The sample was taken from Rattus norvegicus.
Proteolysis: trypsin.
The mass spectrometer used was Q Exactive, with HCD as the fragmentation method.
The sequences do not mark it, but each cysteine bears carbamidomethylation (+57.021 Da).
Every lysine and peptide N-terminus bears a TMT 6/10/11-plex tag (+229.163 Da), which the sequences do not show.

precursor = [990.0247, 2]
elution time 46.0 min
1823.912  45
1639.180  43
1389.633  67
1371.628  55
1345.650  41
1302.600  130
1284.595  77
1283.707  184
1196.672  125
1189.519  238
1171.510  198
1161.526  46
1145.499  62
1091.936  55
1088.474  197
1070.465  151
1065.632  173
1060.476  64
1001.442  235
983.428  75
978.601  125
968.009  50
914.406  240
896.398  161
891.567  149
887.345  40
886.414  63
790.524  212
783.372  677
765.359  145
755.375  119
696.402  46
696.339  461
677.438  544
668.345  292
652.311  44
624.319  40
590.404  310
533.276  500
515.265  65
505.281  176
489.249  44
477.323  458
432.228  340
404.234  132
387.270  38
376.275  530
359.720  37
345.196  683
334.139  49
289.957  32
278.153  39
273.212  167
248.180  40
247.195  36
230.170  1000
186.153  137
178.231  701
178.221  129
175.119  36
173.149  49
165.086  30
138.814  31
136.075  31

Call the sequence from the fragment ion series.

The uncharged mass of the precursor at m/z 990.0247 (2+) is 1978.035 Da.

The y series is read from the C-terminus and starts from water plus a proton (19.018):
y1 376.275: +357.257 = K(+229.16)
y2 477.323: +101.048 = T
y3 590.404: +113.081 = L/I
y4 677.438: +87.034 = S
y5 790.524: +113.086 = L/I
y6 891.567: +101.043 = T
y7 978.601: +87.034 = S
y8 1065.632: +87.031 = S
y9 1196.672: +131.040 = M
y10 1283.707: +87.035 = S
Gap from the last y ion to MH+: 695.34 = a gap of unknown composition

The b series is read from the N-terminus and starts from a proton (1.007):
b1 345.196: +344.189 = D with the terminal +229.16
b2 432.228: +87.032 = S
b3 533.276: +101.048 = T
b4 696.339: +163.063 = Y
b5 783.372: +87.033 = S
b6 914.406: +131.034 = M
b7 1001.442: +87.036 = S
b8 1088.474: +87.032 = S
b9 1189.519: +101.045 = T
b10 1302.600: +113.081 = L/I
b11 1389.633: +87.033 = S
MH+ - H2O - last b ion: 571.40 = a gap of unknown composition

The matched peptide reads DSTYSMSSTLSLTK and has a calculated mass of 1978.033 Da. The masses do not tell L from I, so that choice is not read from the ladders.

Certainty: high
Identified fragments: imm Y = 136.075; tag ion = 230.170; b1 = 345.196; y1 = 376.275; a2 = 404.234; b2 = 432.228; y2 = 477.323; a3 = 505.281; b3-H2O = 515.265; b3 = 533.276; y3 = 590.404; a4 = 668.345; y4 = 677.438; b4 = 696.339; a5 = 755.375; b5-H2O = 765.359; b5 = 783.372; y5 = 790.524; a6 = 886.414; y6 = 891.567; b6-H2O = 896.398; b6 = 914.406; y7 = 978.601; b7-H2O = 983.428; b7 = 1001.442; a8 = 1060.476; y8 = 1065.632; b8-H2O = 1070.465; b8 = 1088.474; a9 = 1161.526; b9-H2O = 1171.510; b9 = 1189.519; y9 = 1196.672; y10 = 1283.707; b10-H2O = 1284.595; b10 = 1302.600; b11-H2O = 1371.628; b11 = 1389.633